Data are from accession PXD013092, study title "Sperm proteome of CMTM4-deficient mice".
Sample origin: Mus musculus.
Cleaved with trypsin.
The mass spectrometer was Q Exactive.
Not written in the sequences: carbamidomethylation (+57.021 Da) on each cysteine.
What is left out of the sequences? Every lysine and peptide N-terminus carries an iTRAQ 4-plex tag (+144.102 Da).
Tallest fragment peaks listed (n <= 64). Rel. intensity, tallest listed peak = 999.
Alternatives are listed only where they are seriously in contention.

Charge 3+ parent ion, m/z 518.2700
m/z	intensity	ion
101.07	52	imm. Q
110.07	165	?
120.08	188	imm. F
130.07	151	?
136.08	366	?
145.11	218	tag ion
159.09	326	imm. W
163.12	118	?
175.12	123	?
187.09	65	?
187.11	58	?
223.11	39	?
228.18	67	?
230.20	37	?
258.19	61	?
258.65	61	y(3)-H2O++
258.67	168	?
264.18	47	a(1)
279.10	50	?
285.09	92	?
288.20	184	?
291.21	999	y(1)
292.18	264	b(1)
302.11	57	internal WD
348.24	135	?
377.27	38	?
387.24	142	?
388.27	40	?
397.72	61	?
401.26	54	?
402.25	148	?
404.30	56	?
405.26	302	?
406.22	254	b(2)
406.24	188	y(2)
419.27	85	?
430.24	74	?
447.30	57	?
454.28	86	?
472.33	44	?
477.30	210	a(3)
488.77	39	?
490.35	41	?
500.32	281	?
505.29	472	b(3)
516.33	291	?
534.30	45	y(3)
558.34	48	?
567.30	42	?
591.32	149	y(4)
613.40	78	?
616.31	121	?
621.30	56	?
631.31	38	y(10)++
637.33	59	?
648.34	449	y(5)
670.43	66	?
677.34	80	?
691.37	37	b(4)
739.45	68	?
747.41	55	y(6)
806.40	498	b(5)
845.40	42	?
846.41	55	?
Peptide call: FNVWDVGGQDK, probability 0.99
Protein: ADP-ribosylation factor 6 (Arf6, P62331); Location: 59-69; Organism: Mus musculus; Order taken from the database: none